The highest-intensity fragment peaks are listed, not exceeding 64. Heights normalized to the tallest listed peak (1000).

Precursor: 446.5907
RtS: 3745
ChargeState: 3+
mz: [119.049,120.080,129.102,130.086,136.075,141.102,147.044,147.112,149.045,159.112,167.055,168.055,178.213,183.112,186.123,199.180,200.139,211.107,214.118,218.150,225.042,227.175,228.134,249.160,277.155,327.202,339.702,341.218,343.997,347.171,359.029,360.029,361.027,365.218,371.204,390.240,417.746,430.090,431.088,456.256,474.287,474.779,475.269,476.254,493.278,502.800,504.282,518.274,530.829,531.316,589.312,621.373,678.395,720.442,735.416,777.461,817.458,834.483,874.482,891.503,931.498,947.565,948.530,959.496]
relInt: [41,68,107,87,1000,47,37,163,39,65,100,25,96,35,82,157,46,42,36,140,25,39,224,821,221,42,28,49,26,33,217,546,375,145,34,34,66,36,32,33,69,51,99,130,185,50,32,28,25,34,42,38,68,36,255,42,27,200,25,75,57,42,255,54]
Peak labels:
ion	m/z
y1 +K	147.112
y2 +A	218.150
y3 +F	365.218
y3^2+	183.112
y4 +Q	493.278
y5 +K[GG]	735.416
y6 +V	834.483
y6^2+	417.746
y7 +N	948.530
b2 +YI	277.155
b3 +I	390.240
b4 +N	504.282
y1-H2O	129.102
y1-NH3	130.086
y2-H2O	200.139
y4-H2O	475.269
y4-NH3	476.254
y6-NH3	817.458
y7-NH3	931.498
a2	249.160
internal-NV-CO	186.123
internal-II-CO	199.180
internal-NV	214.118
internal-II	227.175
internal-IN	228.134
internal-INV	327.202
internal-IIN	341.218
internal-QFA	347.171
internal-K[GG]Q	371.204
internal-NVK[GG]	456.256
internal-K[GG]QF	518.274
internal-K[GG]QFA	589.312
imm. F	120.080
imm. Y	136.075
Match: YIINVK[GG]QFAK (prob. 0.99)
Mods: a diglycine remnant of ubiquitin on K6
Error: -0.0 ppm
Intensity explained: 68%
Bond coverage: 8 of 9
Protein match: 26S proteasome regulatory subunit 7 (PSMC2, P35998)
Location: 111-120
Organism: Homo sapiens

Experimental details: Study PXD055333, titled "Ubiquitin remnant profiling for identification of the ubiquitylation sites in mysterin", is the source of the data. Material from Homo sapiens was analysed. Recorded for this sample: strain: HEK293T; material: cells; genotype: mysterin RING finger and RZ finger mutant (H4014N/H4509A) overexpression; extract: K-ε-GG ubiquitin remnant peptide enrichment. The sample was digested using trypsin. Measured on Orbitrap Fusion Lumos (HCD).